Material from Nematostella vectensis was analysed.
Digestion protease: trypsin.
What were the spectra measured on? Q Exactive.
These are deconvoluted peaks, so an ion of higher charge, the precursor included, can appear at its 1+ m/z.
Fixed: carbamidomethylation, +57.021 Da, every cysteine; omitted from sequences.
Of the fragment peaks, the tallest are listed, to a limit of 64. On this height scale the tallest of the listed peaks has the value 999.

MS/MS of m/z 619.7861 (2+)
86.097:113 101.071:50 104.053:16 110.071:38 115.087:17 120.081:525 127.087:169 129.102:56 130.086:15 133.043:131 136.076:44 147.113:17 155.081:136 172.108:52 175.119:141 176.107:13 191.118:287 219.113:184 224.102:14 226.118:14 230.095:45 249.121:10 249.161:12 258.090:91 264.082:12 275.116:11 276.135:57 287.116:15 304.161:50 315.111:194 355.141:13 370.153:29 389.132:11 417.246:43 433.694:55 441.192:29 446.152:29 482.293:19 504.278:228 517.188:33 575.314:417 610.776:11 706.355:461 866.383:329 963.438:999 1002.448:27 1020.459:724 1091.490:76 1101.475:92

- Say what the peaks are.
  [(175.119, "y1 +R"), (304.161, "y2 +E"), (417.246, "y3 +I"), (504.278, "y4 +S"), (575.314, "y5 +A"), (706.355, "y6 +M"), (866.383, "y7 +C"), (433.694, "y7++"), (963.438, "y8 +P"), (1020.459, "y9 +G"), (1091.490, "y10 +A"), (219.113, "b2 +FA"), (276.135, "b3 +G"), (1002.448, "y9-H2O"), (191.118, "a2"), (610.776, "precursor-H2O++"), (127.087, "internal GP-CO"), (155.081, "internal GP"), (226.118, "internal AGP"), (230.095, "internal PC-CO"), (258.090, "internal PC"), (315.111, "internal GPC"), (389.132, "internal PCM"), (446.152, "internal GPCM"), (86.097, "Imm-L/I"), (104.053, "Imm-M"), (120.081, "Imm-F"), (133.043, "Imm-C(cam)")]

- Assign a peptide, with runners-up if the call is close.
  FAGPCMASIER
Conf.: confident

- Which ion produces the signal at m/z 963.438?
  The signal at m/z 963.438 corresponds to y8, namely the last 8 residues (PCMASIER), charge 1+.

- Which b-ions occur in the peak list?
  b2 and b3.